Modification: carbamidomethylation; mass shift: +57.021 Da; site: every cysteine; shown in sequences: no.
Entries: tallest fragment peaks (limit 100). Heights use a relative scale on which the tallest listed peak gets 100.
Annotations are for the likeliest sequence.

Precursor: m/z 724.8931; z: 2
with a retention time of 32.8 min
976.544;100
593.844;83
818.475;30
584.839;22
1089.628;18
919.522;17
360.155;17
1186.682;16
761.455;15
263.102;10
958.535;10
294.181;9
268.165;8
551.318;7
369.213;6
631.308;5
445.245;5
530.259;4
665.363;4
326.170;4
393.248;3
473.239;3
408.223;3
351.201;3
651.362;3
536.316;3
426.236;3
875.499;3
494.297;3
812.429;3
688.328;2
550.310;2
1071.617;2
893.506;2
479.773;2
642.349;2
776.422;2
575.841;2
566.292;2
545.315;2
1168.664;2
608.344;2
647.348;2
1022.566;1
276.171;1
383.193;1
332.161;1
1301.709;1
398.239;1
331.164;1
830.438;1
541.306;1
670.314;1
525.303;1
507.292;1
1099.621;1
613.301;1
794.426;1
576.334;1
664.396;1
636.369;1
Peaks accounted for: y2 (294.18), y3 (393.25), y4 (494.30), y5 (551.32), y6 (664.40), y7 (761.46), y8 (818.48), y9 (919.52), y10 (976.54), y11 (1089.63), y11(2+) (545.32), y12 (1186.68), y12(2+) (593.84), y13 (1301.71), y13(2+) (651.36), b2 (263.10), b3 (360.16), b4 (473.24), b5 (530.26), b6 (631.31), b7 (688.33), y2-H2O (276.17), y10-H2O (958.54), y10-H2O(2+) (479.77), y11-H2O (1071.62), y11-H2O(2+) (536.32), y12-H2O (1168.66), y12-H2O(2+) (584.84), y13-H2O(2+) (642.35), b6-H2O (613.30), b7-H2O (670.31), a3 (332.16), a4 (445.25), int(PIG) (268.17), int(DPI) (326.17), int(PIGT) (369.21), int(DPIG) (383.19), int(PIGTG) (426.24)
Possible peptides:
* FDPIGTGPLGTVFK, probability 99%
PTMs: none
Chemical formula: C69H105N15O19
Monoisotopic mass: 1447.7711 Da
Precursor error: +0.4 ppm
Bond coverage: 12 of 13
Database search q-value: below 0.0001
From protein: Protein kinase (BHS09_05585, A0AAE6KQS2)
Position in protein: 244-257
Organism: Myxococcus xanthus
Observed mass: 1447.772 Da

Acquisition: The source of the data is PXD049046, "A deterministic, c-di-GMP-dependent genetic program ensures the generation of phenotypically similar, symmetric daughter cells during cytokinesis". This one is from Myxococcus xanthus. Conditions of this sample: material: cells; treatment: biotin 100 µM and cephalexin 35 µg/ml; time: 4 h; medium: 1% CTT liquid medium; extract: streptavidin enrichment of biotinylated proteins, on-bead tryptic digest. Digested with trypsin. The spectra come from Orbitrap Exploris 480, and fragmentation was by HCD.